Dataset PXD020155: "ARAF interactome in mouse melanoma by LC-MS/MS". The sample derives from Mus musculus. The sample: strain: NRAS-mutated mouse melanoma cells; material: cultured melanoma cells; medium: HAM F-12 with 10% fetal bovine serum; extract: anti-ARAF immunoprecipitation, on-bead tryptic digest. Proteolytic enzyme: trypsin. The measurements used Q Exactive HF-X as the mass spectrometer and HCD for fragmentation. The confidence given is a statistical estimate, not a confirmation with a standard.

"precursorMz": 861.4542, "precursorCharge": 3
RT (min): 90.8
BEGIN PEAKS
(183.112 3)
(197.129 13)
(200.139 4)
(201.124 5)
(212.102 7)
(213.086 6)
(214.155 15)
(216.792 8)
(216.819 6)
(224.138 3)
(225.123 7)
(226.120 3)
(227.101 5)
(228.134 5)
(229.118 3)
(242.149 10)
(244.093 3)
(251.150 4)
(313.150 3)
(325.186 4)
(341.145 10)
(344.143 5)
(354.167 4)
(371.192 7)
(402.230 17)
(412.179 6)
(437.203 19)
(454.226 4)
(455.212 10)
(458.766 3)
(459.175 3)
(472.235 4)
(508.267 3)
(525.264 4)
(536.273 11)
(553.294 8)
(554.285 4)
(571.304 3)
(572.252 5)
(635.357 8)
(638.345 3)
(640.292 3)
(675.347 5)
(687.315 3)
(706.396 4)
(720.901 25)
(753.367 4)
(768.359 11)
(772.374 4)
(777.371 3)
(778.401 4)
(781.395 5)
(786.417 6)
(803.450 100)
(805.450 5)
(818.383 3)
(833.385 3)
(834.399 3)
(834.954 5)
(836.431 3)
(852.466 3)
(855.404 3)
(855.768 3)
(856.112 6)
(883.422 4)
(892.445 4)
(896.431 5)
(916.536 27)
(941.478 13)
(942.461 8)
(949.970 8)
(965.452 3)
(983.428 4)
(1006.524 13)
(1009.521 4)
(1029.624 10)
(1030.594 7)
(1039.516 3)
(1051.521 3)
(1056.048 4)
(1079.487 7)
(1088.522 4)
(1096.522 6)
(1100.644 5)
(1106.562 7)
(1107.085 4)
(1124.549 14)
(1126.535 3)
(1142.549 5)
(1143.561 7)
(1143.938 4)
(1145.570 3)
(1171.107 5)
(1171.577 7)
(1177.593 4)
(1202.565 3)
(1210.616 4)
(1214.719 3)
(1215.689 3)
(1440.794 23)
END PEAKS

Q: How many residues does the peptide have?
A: 23 amino acid residues.

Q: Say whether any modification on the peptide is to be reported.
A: No, none.

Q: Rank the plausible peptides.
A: QLETVLDDLDPENALLPAGFRQK - 0.99

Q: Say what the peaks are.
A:
803.450,y7
916.536,y8
720.901,y13^2
1440.794,y13
402.230,y7^2
214.155,a2
1124.549,b10-H2O
1006.524,y18^2
941.478,y17-NH3^2
341.145,internal-PEN
455.212,b4-NH3
242.149,b2
1029.624,y9
949.970,y17^2
635.357,y5
553.294,b5-H2O
371.192,b3
1106.562,y20^2
225.123,b2-NH3
786.417,y7-NH3
213.086,internal-DP
412.179,internal-PENA
834.954,y15^2
896.431,b8-H2O
781.395,b7-H2O
201.124,internal-TV
227.101,internal-PE
1142.549,b10
1100.644,y10
344.143,internal-LDD
1171.107,y21^2
706.396,y6
454.226,b4-H2O
1009.521,b9-H2O
1056.048,y19^2
778.401,y14^2
472.235,b4
554.285,b5-NH3
525.264,internal-PENAL
354.167,b3-NH3
1214.719,y11
571.304,b5
1145.570,b21-H2O^2
224.138,b2-H2O
855.768,p-NH3^3
229.118,internal-LD
458.766,y8^2
638.345,internal-PENALL
226.120,internal-PAG
183.112,internal-TV-H2O
244.093,internal-EN

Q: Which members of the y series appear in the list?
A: y5, y6, y7, y8, y9, y10, y11, y13, y14, y15, y17, y18, y19, y20 and y21.

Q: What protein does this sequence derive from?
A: Tropomodulin-3 (Tmod3, Q9JHJ0), residues 31 to 53.